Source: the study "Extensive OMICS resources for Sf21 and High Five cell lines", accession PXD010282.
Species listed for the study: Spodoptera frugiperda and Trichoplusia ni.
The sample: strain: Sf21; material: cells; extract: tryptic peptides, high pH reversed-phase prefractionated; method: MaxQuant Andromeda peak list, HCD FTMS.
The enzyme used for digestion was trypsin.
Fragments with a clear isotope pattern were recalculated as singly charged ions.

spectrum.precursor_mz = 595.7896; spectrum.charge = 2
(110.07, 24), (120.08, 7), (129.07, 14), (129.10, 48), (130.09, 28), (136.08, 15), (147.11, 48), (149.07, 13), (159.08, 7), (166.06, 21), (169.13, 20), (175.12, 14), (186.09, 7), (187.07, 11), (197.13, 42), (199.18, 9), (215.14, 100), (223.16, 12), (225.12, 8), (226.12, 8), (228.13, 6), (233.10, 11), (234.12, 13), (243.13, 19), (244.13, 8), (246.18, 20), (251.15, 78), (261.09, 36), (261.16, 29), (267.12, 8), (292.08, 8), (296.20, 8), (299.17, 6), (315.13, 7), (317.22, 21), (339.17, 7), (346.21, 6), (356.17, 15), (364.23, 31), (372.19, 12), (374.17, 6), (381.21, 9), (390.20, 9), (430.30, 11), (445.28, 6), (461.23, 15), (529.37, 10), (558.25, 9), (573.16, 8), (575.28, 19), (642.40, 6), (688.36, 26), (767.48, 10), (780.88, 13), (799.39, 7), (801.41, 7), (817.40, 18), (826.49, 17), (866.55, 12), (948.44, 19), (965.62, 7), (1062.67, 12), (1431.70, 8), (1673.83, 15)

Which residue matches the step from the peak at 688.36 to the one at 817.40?
The distance between the peaks is 129.04, which fits the residue mass of glutamate (E), 129.04.

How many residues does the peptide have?
The peptide has 10 residues.

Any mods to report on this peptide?
No.

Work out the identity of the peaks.
y1 +K	147.11
y2 +N	261.16
y3 +E	390.20
y4 +A	461.23
y5 +N	575.28
y6 +L	688.36
y7 +E	817.40
y8 +M	948.44
b2 +EI	243.13
b3 +M	374.17
y1-18	129.10
y1-17	130.09
y2-17	244.13
y3-18	372.19
y5-17	558.25
y7-18	799.39
b2-18	225.12
b3-18	356.17
a2	215.14
int LNA	299.17
int NAE	315.13

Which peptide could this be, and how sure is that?
EIMELNAENK
ID confidence: 99%
Not ruled out: none in contention